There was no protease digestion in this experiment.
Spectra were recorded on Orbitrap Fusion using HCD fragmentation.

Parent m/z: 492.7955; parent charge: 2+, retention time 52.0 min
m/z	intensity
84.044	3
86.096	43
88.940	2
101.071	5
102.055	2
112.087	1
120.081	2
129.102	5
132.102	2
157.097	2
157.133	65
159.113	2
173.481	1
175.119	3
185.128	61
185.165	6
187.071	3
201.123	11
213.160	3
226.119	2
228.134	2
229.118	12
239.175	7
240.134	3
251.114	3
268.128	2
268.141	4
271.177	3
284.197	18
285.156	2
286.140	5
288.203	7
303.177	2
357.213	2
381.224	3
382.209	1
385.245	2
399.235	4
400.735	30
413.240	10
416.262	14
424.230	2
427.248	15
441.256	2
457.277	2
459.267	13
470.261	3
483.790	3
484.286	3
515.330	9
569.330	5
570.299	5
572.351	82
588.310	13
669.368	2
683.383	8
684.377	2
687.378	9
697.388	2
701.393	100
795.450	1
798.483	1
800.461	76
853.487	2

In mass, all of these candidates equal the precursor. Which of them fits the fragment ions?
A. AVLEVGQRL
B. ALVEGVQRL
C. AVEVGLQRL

The peptide is ALVEGVQRL (B).

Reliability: 0.99
Peak identities: 701.393 is y6; 572.351 is y5; 800.461 is y7; 157.133 is a2; 185.128 is b2; 86.096 is immonium L/I; 400.735 is y7++; 284.197 is b3; 427.248 is b8++; 416.262 is y3; 229.118 is internal VE; 201.123 is internal VE-CO; 413.240 is b4; 515.330 is y4; 683.383 is y6-H2O; 288.203 is y2; 185.165 is internal LV-CO; 101.071 is immonium Q; 129.102 is internal GV-CO; 286.140 is internal VEG; 569.330 is b6; 399.235 is y3-NH3; 84.044 is immonium E-H2O; 271.177 is y2-NH3; 483.790 is precursor-H2O++; 187.071 is internal EG; 470.261 is b5; 484.286 is precursor-NH3++; 213.160 is internal LV; 285.156 is internal GVQ; 132.102 is y1; 697.388 is b7; 102.055 is immonium E; 457.277 is y8++; 441.256 is internal GVQR; 228.134 is internal VQ; 157.097 is internal GV; 268.128 is internal VEG-H2O; 385.245 is a4; 853.487 is b8; 112.087 is immonium R-NH3